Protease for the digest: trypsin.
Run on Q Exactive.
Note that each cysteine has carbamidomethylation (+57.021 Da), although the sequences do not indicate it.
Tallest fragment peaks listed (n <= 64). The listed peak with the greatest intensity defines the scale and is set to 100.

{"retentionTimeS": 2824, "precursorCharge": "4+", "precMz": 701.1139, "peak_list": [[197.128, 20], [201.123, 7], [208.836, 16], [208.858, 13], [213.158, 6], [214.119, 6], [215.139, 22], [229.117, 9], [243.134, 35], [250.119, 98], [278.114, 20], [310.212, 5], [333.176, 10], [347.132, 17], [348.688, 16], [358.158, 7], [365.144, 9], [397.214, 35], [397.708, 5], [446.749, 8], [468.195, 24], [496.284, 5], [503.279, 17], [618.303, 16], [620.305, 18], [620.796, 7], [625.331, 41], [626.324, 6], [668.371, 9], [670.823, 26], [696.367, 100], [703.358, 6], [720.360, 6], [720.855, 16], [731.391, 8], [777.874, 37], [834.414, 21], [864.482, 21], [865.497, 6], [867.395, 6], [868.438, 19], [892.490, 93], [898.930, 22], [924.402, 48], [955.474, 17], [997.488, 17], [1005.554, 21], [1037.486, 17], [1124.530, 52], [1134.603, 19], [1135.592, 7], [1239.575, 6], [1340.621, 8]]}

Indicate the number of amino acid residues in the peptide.
25 amino acid residues.

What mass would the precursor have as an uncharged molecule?
2800.426 Da, calculated as (m/z − 1.00728) × 4.

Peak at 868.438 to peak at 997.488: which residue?
The spacing comes out at 129.050. That corresponds to glutamate (E), residue mass 129.043.

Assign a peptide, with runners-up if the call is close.
RLPEEAPVIELDVTNQEHLDGLADK [confident]

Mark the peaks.
696.37 = b6 | 892.49 = b8 | 625.33 = b5 | 777.87 = y14 2+ | 243.13 = int. IE | 397.21 = b7 2+ | 670.82 = y12 2+ | 215.14 = int. IE-CO | 898.93 = y16 2+ | 834.41 = y15 2+ | 1005.55 = b9 | 197.13 = int. PV | 868.44 = y8 | 1134.60 = b10 | 620.31 = y11 2+ | 997.49 = y9 | 503.28 = y5 | 955.47 = y17 2+ | 618.30 = y6 | 348.69 = b6 2+ | 333.18 = y3 | 668.37 = a6 | 229.12 = int. LD | 1340.62 = y12 | 446.75 = b8 2+ | 731.39 = y7 | 201.12 = int. VT | 358.16 = int. ELD | 1239.58 = y11 | 213.16 = int. VI | 720.36 = y13 2+ | 310.21 = int. PVI | 496.28 = b4

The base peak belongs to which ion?
mz=696.367; ion=b6; description=the first 6 residues (RLPEEA), charge 1+

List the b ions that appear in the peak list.
b4, b5, b6, b7, b8, b9 and b10.

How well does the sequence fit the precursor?
Calc. m/z 701.1134, error +0.8 ppm.